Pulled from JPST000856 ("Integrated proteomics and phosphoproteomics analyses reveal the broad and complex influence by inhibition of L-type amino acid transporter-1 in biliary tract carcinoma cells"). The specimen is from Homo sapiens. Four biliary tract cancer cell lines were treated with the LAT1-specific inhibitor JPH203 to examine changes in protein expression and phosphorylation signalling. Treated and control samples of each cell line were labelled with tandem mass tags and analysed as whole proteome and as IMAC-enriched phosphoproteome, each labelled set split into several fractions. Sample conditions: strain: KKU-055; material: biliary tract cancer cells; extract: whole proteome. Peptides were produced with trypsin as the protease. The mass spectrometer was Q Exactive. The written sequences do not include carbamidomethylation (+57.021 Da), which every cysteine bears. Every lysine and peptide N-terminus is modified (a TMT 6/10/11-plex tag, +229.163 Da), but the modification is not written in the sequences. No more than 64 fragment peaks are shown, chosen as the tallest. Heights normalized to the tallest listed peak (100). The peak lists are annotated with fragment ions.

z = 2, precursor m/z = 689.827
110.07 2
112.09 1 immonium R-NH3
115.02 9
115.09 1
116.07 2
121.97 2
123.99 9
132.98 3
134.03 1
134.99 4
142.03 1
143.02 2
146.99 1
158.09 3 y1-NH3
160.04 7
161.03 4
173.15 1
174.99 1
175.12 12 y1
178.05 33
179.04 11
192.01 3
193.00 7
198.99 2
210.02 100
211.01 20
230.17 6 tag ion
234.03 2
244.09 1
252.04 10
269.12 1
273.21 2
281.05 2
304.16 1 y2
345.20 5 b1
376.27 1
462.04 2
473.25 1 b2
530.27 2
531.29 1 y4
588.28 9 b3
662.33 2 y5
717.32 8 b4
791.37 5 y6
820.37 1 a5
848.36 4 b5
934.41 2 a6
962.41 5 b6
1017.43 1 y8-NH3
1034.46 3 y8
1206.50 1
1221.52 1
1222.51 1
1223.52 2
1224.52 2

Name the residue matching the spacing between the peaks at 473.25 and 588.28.
The residue matching the gap of 115.03 is aspartate (D), residue mass 115.03.

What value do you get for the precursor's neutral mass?
It comes to 1377.639 Da, via (m/z − 1.00728) × 2.

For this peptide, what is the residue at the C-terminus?
The residue is arginine (R).

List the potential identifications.
1. DQDEMNLER, 99%

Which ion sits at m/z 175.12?
m/z 175.12, ion y1, the last residue (R), charge 1+.

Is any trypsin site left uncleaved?
No, none.

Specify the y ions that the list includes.
y1, y2, y4, y5, y6 and y8.